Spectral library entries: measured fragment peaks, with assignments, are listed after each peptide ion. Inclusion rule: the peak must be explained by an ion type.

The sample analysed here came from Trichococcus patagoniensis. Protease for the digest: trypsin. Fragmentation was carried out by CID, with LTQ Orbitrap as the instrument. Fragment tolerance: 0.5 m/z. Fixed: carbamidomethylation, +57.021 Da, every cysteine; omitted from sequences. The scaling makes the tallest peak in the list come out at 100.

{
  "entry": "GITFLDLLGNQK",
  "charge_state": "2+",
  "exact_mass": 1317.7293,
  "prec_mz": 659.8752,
  "mz_array": [389.09, 446.11, 559.35, 651.14, 787.37, 900.50, 930.25],
  "intensity_array": [100.0, 74.7, 57.0, 23.6, 38.4, 35.8, 94.5],
  "annotation": ["y3", "y4", "y5", "parent-H2O 2+", "y7", "y8", "b9"]
}
Est. probability: 0.98

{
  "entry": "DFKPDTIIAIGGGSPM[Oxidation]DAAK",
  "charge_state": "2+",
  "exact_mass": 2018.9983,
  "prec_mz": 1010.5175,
  "mz_array": [792.21, 817.14, 849.32, 879.51, 906.31, 907.34, 912.40, 930.27, 953.18, 1019.28, 1020.24, 1090.46, 1091.36, 1096.22, 1114.40, 1115.51, 1171.44, 1203.41, 1204.49, 1417.32, 1629.46, 1630.57, 1731.47, 1732.60],
  "intensity_array": [9.1, 11.1, 14.1, 18.5, 89.9, 17.5, 6.5, 15.2, 100.0, 15.1, 5.2, 41.8, 9.6, 6.8, 46.9, 17.4, 8.1, 30.0, 6.8, 14.9, 49.8, 32.2, 12.7, 9.6],
  "annotation": ["y8", "b7", "y9", "y18 2+", "y10", "y10 isotope", "b8-H2O", "b8", "y19 2+", "y11", "y11 isotope", "y12", "y12 isotope", "b10-H2O", "b10", "b10 isotope", "b11", "y13", "y13 isotope", "y15", "y17", "y17 isotope", "b17", "b17 isotope"]
}
Est. probability: 0.99

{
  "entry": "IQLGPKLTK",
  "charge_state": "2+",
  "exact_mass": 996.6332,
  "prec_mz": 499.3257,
  "mz_array": [225.08, 242.07, 338.14, 378.78, 433.99, 442.81, 490.32, 586.33, 643.30, 750.33, 756.45, 851.44, 884.64],
  "intensity_array": [12.7, 15.9, 2.7, 2.3, 22.7, 12.3, 17.5, 3.3, 29.7, 2.8, 100.0, 8.2, 3.9],
  "annotation": ["b2-NH3", "b2", "b3-NH3", "y7 2+", "y8-H2O 2+", "y8 2+", "parent-H2O 2+", "y5", "y6", "b7", "y7", "b8", "y8"]
}
Est. probability: 0.99

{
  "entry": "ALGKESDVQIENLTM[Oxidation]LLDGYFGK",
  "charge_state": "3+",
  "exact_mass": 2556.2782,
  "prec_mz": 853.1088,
  "mz_array": [571.28, 580.63, 585.67, 636.99, 686.11, 699.22, 927.63, 936.29, 986.61, 993.75, 1022.98, 1059.35, 1103.82, 1160.44, 1168.68, 1170.44, 1177.44, 1197.38, 1206.02, 1387.79],
  "intensity_array": [15.5, 15.5, 21.4, 19.7, 36.2, 23.7, 16.7, 57.4, 19.7, 100.0, 20.3, 15.8, 88.8, 35.6, 53.5, 30.2, 97.9, 23.5, 17.8, 30.4],
  "annotation": ["y5", "y10 2+", "b11 2+", "y11 2+", "y6", "b13 2+", "b17-H2O 2+", "b17 2+", "y17 2+", "b18 2+", "b19 2+", "y9", "b20 2+", "y10", "b21-H2O 2+", "b11", "b21 2+", "b22-H2O 2+ or b22-NH3 2+", "b22 2+", "y12"]
}
Est. probability: 0.99